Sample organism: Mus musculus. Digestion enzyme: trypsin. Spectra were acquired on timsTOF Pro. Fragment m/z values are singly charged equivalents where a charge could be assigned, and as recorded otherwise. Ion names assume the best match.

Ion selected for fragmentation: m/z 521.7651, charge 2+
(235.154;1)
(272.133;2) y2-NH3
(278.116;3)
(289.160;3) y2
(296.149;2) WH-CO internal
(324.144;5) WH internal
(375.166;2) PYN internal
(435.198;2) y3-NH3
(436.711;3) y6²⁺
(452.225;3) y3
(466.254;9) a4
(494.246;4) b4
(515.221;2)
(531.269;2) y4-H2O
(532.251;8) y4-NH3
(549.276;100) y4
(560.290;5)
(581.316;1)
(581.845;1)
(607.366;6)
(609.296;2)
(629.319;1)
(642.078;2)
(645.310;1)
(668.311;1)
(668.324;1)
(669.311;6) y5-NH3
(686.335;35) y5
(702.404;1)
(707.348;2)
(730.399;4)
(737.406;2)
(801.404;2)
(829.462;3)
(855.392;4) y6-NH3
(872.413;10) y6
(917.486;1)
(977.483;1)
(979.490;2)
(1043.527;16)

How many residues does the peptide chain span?
Peptide length = 8 residues.

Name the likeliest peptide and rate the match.
GLWHPYNR (prob. 99%)

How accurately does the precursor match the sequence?
The computed m/z is 521.7645; the error is therefore +1.1 ppm.